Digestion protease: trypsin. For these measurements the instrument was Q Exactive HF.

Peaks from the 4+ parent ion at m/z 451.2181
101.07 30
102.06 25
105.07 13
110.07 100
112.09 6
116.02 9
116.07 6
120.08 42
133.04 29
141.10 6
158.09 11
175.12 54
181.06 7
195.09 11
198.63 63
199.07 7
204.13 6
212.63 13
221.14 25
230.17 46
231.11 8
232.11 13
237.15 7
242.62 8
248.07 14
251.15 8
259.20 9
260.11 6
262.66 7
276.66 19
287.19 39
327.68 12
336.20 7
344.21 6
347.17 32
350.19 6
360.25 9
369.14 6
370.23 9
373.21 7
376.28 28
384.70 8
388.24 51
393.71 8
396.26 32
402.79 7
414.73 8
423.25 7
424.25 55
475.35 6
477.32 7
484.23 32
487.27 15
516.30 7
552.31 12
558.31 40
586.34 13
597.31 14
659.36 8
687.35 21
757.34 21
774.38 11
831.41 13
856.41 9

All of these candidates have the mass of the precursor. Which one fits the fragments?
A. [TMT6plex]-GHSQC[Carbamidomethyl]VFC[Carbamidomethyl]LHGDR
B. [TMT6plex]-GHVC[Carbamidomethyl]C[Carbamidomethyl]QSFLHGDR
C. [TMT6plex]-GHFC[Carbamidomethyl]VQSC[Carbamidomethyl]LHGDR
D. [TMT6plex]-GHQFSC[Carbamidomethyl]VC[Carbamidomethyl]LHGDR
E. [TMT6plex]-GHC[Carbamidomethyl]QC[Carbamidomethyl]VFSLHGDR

Option: D; peptide: [TMT6plex]-GHQFSC[Carbamidomethyl]VC[Carbamidomethyl]LHGDR. The number of matched b and y ions is 9 for A, 9 for B, 9 for C, 14 for D and 9 for E.

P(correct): 99%
Annotated peaks:
y1: 175.12
y3: 347.17
y4: 484.23
y4^2+: 242.62
y5: 597.31
y6: 757.34
y7: 856.41
b1: 287.19
b2: 424.25
b2^2+: 212.63
b3: 552.31
b3^2+: 276.66
b4^2+: 350.19
b5^2+: 393.71
y1-17: 158.09
b5-18^2+: 384.70
a1: 259.20
a2: 396.26
internal-HG: 195.09
internal-C[Carbamidomethyl]V-28: 232.11
internal-SC[Carbamidomethyl]: 248.07
internal-LH: 251.15
internal-C[Carbamidomethyl]V: 260.11
immonium Q: 101.07
immonium H: 110.07
immonium R-17: 112.09
immonium F: 120.08
immonium C(cam): 133.04
tag ion: 230.17